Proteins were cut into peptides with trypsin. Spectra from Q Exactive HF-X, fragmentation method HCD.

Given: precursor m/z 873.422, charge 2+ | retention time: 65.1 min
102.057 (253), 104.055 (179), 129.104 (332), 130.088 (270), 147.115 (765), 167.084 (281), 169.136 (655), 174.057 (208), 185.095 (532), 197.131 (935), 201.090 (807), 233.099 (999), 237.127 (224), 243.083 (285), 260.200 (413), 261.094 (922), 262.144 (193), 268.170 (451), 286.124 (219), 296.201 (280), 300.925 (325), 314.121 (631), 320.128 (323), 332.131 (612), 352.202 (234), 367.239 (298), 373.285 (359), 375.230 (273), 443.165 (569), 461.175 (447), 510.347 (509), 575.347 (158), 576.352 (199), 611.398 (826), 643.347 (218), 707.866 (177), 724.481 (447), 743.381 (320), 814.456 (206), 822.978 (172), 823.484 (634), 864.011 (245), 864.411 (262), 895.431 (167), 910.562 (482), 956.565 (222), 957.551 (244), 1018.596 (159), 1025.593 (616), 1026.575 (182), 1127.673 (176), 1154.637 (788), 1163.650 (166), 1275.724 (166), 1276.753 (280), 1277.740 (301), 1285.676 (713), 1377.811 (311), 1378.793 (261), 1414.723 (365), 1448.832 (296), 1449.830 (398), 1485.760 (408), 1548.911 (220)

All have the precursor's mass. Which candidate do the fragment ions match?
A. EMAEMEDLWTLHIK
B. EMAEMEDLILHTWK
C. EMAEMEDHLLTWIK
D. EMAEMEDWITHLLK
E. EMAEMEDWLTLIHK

D: EMAEMEDWITHLLK.

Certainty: 0.90
Peak assignments: a_1+ 102.06 | immonium M 104.06 | y_1-H2O+ 129.10 | y_1-NH3+ 130.09 | y_1+ 147.12 | internal AE 201.09 | a_2+ 233.10 | b_2-H2O+ 243.08 | y_2+ 260.20 | b_2+ 261.09 | b_3-H2O+ 314.12 | b_3+ 332.13 | internal ITH 352.20 | y_3+ 373.29 | b_4-H2O+ 443.17 | b_4+ 461.18 | y_4+ 510.35 | y_5+ 611.40 | y_10++ 643.35 | y_11++ 707.87 | y_6+ 724.48 | y_12++ 743.38 | y_7+ 910.56 | y_8+ 1025.59 | y_9+ 1154.64 | y_10+ 1285.68 | y_11+ 1414.72 | y_12+ 1485.76